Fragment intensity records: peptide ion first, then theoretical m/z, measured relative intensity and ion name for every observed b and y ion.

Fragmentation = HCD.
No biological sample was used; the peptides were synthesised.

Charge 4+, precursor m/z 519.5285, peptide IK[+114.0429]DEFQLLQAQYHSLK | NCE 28
147.113 13 y1
260.197 4 y2
300.653 4 b4++
347.229 15 y3
356.229 7 b2
363.201 10 y9+++
374.187 10 b5++
388.208 2 y6++
400.896 4 y10+++
423.727 19 y7++
438.217 20 b6++
443.582 3 y11+++
471.256 5 b3
484.288 13 y4
487.756 48 y8++
494.759 6 b7++
544.298 100 y9++
600.299 57 b4
600.840 88 y10++
647.351 22 y5
654.674 3 y15+++
664.870 16 y11++
738.404 3 y12++
747.367 51 b5
775.410 18 y6
846.447 55 y7
875.426 44 b6
974.505 25 y8
988.510 14 b7
1087.589 5 y9

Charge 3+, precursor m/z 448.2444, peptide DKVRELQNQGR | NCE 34
175.119 12 y1
232.140 12 y2
244.129 6 b2
250.153 2 b4++
314.674 5 b5++
360.199 14 y3
371.216 5 b6++
435.246 4 b7++
474.242 36 y4
492.267 9 b8++
499.299 2 b4
500.768 20 y8++
550.302 100 y9++
602.300 10 y5
614.349 14 y10++
628.341 3 b5
715.385 3 y6
741.425 4 b6
844.427 2 y7
869.484 2 b7

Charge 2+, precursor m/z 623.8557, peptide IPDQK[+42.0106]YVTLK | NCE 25
147.113 3 y1
211.144 3 b2
260.197 1 y2
326.171 2 b3
361.245 3 y3
454.230 1 b4
460.313 1 y4
518.787 2 y8++
567.314 100 y9++
623.376 3 y5
793.482 3 y6
886.467 3 b7
921.540 3 y7
987.515 2 b8
1036.567 10 y8
1100.599 2 b9
1133.620 6 y9

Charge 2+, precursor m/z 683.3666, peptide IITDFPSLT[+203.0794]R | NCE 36
175.119 19 y1
227.175 51 b2
328.223 6 b3
443.250 10 b4
479.246 3 y2
590.318 3 b5
592.330 2 y3
679.362 7 y4
776.415 100 y5
923.483 74 y6
1038.510 22 y7
1139.558 94 y8
1252.642 5 y9

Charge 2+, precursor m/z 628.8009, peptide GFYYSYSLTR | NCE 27
175.119 4 y1
205.097 22 b2
276.167 8 y2
368.160 36 b3
389.251 7 y3
445.224 2 y7++
476.283 27 y4
526.756 9 y8++
531.224 3 b4
618.256 4 b5
639.346 41 y5
726.378 100 y6
889.441 83 y7
1052.505 39 y8

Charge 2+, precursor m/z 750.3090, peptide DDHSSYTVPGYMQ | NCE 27
147.076 53 y1
278.117 28 y2
368.120 3 b3
441.180 2 y3
455.152 5 b4
498.202 3 y4
542.184 2 b5
595.254 100 y5
611.754 4 b11++
694.323 4 y6
705.247 7 b6
806.295 11 b7
905.364 28 b8
1059.438 6 b10
1222.501 7 b11
1353.542 4 b12

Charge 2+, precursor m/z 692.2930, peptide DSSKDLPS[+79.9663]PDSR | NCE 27
175.119 9 y1
262.151 72 y2
418.193 9 b4
474.231 53 y4
533.220 41 b5
547.748 15 y9++
591.264 15 y10++
634.780 45 y11++
646.304 100 b6
738.282 65 y6
851.366 20 y7
966.393 27 y8
1122.435 21 b10

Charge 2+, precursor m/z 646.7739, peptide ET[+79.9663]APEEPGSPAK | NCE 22
147.113 2 y1
311.064 5 b2
315.203 19 y3
382.101 9 b3
402.235 2 y4
456.227 62 y9++
459.256 2 y5
491.746 6 y10++
556.309 100 y6
608.196 1 b5
685.352 12 y7
737.239 8 b6
814.394 4 y8
911.447 45 y9
978.345 2 b9
982.484 7 y10

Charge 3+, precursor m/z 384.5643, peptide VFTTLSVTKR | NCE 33
175.119 39 y1
247.144 5 b2
252.169 2 y4++
295.685 7 y5++
303.214 6 y2
352.227 7 y6++
402.751 7 y7++
404.262 21 y3
453.274 3 y8++
503.330 23 y4
590.362 100 y5
703.446 56 y6
804.494 32 y7
905.541 6 y8

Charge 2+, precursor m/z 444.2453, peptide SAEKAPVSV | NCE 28
118.086 39 y1
159.076 28 b2
205.118 100 y2
288.119 6 b3
292.656 19 b6++
342.190 2 b7++
385.706 3 b8++
401.239 18 y4
416.214 11 b4
472.277 6 y5
487.251 38 b5
584.304 14 b6
600.372 9 y6
683.372 53 b7
729.414 26 y7
770.404 19 b8
800.451 2 y8